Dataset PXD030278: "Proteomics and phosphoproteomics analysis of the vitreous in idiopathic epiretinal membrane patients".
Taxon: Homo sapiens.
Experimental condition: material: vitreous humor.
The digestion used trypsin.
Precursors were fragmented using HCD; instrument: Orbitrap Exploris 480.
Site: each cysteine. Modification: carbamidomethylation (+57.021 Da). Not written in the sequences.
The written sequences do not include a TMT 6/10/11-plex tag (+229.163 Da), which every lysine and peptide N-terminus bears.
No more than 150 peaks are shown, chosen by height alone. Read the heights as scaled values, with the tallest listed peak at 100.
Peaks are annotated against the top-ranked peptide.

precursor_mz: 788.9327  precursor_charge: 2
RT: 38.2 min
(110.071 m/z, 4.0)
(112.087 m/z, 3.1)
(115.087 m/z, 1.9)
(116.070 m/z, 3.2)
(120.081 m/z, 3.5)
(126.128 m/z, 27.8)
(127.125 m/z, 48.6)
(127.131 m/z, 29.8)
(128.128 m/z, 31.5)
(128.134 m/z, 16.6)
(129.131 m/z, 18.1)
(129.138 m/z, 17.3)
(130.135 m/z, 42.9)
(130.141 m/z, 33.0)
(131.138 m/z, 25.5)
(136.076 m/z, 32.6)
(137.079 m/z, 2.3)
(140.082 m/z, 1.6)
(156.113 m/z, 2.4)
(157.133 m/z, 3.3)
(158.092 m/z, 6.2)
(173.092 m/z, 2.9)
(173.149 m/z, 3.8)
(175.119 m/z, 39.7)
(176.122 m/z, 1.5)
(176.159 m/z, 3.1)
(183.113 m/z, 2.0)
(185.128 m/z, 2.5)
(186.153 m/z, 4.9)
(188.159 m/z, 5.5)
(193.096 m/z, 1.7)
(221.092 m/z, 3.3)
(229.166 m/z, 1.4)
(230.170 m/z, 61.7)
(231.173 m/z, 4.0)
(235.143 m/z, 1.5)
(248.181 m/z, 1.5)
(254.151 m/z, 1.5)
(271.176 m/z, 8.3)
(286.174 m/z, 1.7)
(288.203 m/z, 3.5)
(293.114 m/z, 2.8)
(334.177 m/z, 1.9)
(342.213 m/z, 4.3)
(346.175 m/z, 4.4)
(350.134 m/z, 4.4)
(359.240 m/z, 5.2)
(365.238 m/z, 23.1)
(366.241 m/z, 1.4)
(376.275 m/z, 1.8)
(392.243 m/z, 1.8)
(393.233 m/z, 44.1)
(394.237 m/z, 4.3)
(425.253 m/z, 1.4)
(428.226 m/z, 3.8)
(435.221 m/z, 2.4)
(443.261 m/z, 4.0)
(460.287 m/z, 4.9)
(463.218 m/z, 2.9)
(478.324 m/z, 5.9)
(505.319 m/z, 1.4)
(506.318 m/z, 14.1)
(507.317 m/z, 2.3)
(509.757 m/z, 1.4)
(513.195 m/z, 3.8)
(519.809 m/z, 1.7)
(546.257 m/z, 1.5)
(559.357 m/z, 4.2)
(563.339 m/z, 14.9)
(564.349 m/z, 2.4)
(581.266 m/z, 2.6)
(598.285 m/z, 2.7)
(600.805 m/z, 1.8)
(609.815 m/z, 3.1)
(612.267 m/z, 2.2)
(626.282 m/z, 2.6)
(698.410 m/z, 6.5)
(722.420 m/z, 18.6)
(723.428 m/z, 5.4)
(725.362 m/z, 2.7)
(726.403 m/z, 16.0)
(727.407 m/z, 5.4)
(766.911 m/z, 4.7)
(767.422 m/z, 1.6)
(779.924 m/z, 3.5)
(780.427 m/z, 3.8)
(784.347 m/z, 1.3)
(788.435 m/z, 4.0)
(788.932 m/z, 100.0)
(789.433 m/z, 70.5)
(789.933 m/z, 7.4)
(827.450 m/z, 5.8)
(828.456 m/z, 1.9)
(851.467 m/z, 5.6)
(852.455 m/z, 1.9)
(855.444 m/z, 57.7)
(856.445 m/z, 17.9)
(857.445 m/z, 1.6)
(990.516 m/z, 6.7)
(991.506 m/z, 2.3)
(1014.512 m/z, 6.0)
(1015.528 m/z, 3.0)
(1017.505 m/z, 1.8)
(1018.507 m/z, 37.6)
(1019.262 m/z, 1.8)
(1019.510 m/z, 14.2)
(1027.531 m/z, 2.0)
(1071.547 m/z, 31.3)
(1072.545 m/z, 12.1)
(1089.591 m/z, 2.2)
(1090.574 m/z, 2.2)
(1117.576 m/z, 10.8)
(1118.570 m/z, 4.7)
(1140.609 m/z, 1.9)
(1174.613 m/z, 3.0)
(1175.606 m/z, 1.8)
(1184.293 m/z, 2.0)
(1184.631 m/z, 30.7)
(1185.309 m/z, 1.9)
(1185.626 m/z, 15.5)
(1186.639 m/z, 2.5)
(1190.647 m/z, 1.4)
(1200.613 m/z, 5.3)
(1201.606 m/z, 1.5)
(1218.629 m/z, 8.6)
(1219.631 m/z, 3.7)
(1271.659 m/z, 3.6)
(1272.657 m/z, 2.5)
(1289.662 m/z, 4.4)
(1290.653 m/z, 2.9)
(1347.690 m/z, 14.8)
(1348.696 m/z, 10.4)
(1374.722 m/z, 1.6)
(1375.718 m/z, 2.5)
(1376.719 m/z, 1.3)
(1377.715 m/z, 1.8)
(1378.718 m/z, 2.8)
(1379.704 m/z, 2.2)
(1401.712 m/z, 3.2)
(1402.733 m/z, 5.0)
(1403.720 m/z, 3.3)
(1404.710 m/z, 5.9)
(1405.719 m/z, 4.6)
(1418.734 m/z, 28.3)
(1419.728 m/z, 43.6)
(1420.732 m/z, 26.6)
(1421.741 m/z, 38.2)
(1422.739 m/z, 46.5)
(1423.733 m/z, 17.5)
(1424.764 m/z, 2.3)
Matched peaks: imm. R-NH3 = 112.087, reporter ion = 126.128, reporter ion = 127.125, reporter ion = 127.131, reporter ion = 128.128, reporter ion = 128.134, reporter ion = 129.131, reporter ion = 129.138, reporter ion = 130.135, reporter ion = 130.141, reporter ion = 131.138, imm. Y = 136.076, imm. Y isotope = 137.079, AI-CO internal = 157.133, y_1-NH3 = 158.092, TA internal = 173.092, y_1 = 175.119, y_1 isotope = 176.122, AI internal = 185.128, GY-CO internal = 193.096, GY internal = 221.092, intact tag = 230.170, intact tag isotope = 231.173, y_2-NH3 = 271.176, TAI internal = 286.174, y_2 = 288.203, YE internal = 293.114, LGY internal = 334.177, y_3-NH3 = 342.213, GYE internal = 350.134, y_3 = 359.240, a_1 = 365.238, a_1 isotope = 366.241, b_1 = 393.233, b_1 isotope = 394.237, YVTA internal = 435.221, y_4-NH3 = 443.261, y_4 = 460.287, LGYE internal = 463.218, a_2 = 478.324, b_2 = 506.318, b_2 isotope = 507.317, GYEY internal = 513.195, y_5 = 559.357, b_3 = 563.339, a_4 = 698.410, y_6 = 722.420, y_6 isotope = 723.428, b_4 = 726.403, b_4 isotope = 727.407, precursor-H2O++ = 779.924, precursor-NH3++ = 780.427, precursor++ = 788.932, precursor++ isotope = 789.433, precursor++ 2nd isotope = 789.933, a_5 = 827.450, a_5 isotope = 828.456, y_7 = 851.467, b_5 = 855.444, b_5 isotope = 856.445, b_5 2nd isotope = 857.445, a_6 = 990.516, b_6 = 1018.507, b_6 isotope = 1019.510, y_9 = 1071.547, y_9 isotope = 1072.545, b_7 = 1117.576, y_10 = 1184.631, y_10 isotope = 1185.626, y_10 2nd isotope = 1186.639, b_8-H2O = 1200.613, b_8 = 1218.629, b_8 isotope = 1219.631, b_9-H2O = 1271.659, b_9-H2O isotope = 1272.657, b_9 = 1289.662
Sequence: YLGYEYVTAIR
Confidence: 0.99
Runners-up: none close
Monoisotopic mass: 1575.8500 Da | Share of listed intensity explained: 74% | Bond coverage: 10 of 10 | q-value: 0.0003 | From protein: Serotransferrin (TF, P02787) | Organism: Homo sapiens | Termini: one end was not made by the enzyme | Order not fixed by the main ion series: none